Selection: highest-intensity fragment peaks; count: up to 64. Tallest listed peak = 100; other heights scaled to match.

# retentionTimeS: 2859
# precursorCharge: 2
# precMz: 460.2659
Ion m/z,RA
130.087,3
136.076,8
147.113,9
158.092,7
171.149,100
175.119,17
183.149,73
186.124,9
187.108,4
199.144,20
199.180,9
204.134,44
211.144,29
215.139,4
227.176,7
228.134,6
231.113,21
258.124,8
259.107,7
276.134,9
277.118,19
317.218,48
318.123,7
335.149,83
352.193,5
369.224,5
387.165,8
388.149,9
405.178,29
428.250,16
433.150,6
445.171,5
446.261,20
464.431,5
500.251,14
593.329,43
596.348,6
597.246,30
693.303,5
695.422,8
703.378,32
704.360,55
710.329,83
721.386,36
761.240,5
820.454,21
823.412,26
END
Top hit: VVQFELGK
P(correct): 99%
Mods: none | Monoisotopic mass: 918.5175 Da | Cleavages seen: 7 of 7 | Protein match: Ryanodine receptor 1 (Ryr1, E9PZQ0) | Position in protein: 1562-1569 | Neutral mass: 918.517 Da
Annotation: y1-NH3 (130.087), y1 (147.113), a2 (171.149), y2-H2O (186.124), y2-NH3 (187.108), b2 (199.144), y2 (204.134), VQ internal (228.134), FE-H2O internal (259.107), QF internal (276.134), FE internal (277.118), y3 (317.218), y6-H2O++ (352.193), QFE-H2O internal (387.165), QFE internal (405.178), y4-H2O (428.250), y4 (446.261), y5 (593.329), y6-H2O (703.378), y6-NH3 (704.360), y6 (721.386), y7 (820.454)

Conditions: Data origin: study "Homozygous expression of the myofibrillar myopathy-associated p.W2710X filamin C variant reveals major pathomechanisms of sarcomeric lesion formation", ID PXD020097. Sample source (organism): Mus musculus. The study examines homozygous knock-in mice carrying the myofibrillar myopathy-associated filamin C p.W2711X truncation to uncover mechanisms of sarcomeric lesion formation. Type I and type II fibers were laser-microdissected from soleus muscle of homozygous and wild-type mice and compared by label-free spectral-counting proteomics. Experimental condition: material: soleus muscle fiber sarcoplasm, laser-microdissected; extract: tryptic digest. The peptides result from digestion with trypsin. Instrument for these spectra: Q Exactive.